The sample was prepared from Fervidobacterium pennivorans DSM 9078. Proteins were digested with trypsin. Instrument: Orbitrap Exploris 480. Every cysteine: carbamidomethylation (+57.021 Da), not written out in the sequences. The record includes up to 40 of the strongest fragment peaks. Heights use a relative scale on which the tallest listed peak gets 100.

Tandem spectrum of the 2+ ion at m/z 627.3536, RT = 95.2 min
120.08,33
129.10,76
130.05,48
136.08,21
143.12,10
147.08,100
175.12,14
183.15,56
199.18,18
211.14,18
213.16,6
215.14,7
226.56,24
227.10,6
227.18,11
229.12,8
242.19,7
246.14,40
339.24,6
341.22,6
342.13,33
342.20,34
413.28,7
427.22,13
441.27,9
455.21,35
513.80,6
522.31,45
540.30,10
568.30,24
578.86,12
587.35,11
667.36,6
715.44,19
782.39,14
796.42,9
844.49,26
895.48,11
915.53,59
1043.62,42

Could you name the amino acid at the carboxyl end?
Glutamine, symbol Q.

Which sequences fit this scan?
ILDVPEDIIVQ (0.99)

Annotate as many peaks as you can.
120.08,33 n/a
129.10,76 n/a
130.05,48 y(1)-NH3
136.08,21 n/a
143.12,10 n/a
147.08,100 y(1)
175.12,14 n/a
183.15,56 n/a
199.18,18 a(2)
211.14,18 n/a
213.16,6 n/a
215.14,7 n/a
226.56,24 n/a
227.10,6 n/a
227.18,11 b(2)
229.12,8 y(2)-NH3
242.19,7 n/a
246.14,40 y(2)
339.24,6 n/a
341.22,6 y(3)-H2O
342.13,33 PED internal
342.20,34 b(3)
413.28,7 a(4)
427.22,13 n/a
441.27,9 b(4)
455.21,35 PEDI internal
513.80,6 n/a
522.31,45 n/a
540.30,10 n/a
568.30,24 PEDII internal
578.86,12 n/a
587.35,11 n/a
667.36,6 b(6)
715.44,19 n/a
782.39,14 b(7)
796.42,9 n/a
844.49,26 n/a
895.48,11 b(8)
915.53,59 n/a
1043.62,42 n/a

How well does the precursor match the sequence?
The expected m/z is 627.3530, making the error +0.9 ppm.

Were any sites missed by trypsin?
None present.

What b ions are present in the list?
b2, b3, b4, b6, b7 and b8.

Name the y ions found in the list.
y1 and y2.